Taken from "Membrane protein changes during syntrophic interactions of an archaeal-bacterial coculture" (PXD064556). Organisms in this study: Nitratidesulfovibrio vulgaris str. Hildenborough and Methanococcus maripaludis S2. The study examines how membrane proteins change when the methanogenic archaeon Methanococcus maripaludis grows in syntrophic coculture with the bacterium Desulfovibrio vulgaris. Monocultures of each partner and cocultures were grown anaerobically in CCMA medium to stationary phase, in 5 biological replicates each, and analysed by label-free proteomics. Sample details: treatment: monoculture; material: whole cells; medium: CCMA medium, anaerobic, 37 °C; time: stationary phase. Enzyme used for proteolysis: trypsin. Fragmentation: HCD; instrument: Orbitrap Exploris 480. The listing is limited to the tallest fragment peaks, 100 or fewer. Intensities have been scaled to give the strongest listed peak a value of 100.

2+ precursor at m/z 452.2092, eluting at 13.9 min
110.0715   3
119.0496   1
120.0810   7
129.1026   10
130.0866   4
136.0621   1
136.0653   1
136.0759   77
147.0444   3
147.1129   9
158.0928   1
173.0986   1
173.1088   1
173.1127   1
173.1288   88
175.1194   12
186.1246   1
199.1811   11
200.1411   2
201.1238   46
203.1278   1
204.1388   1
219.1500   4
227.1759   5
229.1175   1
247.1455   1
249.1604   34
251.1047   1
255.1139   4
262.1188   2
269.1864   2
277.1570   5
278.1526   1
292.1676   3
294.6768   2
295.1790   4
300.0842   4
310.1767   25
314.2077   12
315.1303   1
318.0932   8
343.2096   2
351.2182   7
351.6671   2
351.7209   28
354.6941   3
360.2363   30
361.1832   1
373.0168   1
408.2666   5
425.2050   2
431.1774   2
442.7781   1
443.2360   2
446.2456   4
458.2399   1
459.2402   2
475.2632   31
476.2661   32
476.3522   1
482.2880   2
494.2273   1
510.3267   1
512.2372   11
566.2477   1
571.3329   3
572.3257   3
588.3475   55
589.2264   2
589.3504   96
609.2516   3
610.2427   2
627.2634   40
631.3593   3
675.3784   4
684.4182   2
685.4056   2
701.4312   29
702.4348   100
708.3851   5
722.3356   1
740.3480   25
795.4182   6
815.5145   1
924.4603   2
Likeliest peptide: YLDSDYK - near certain
PTMs: none | Chemical formula: C41H58N8O15 | Monoisotopic mass: 902.4022 Da | Precursor mass error: +1.9 ppm | Cleavages seen: 6 of 6 | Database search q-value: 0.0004 | Source protein: Conserved hypothetical Archael protein (MMP1161, Q6LY32) | Taxon: Methanococcus maripaludis | Measured neutral mass: 902.404 Da | Order taken from the database: none
Ion assignments:
imm(Y)	136.0759
y5	627.2634
a2	249.1604
y2	310.1767
y6	740.3480
y4	512.2372
y1-H2O	129.1026
y1	147.1129
int DSD	318.0932
b2	277.1570
y1-NH3	130.0866
int DSD-H2O	300.0842
y2-H2O	292.1676
y5-H2O	609.2516
y3	425.2050
int LDSD	431.1774
y5-NH3	610.2427
y4-H2O	494.2273
y6-H2O	722.3356
Probably mixed in: VFNAESPEHAVR (3+, m/z 452.56): y1 175.1194, b2 247.1455, y4 482.2880, y6 708.3851, y7 795.4182, y8 924.4603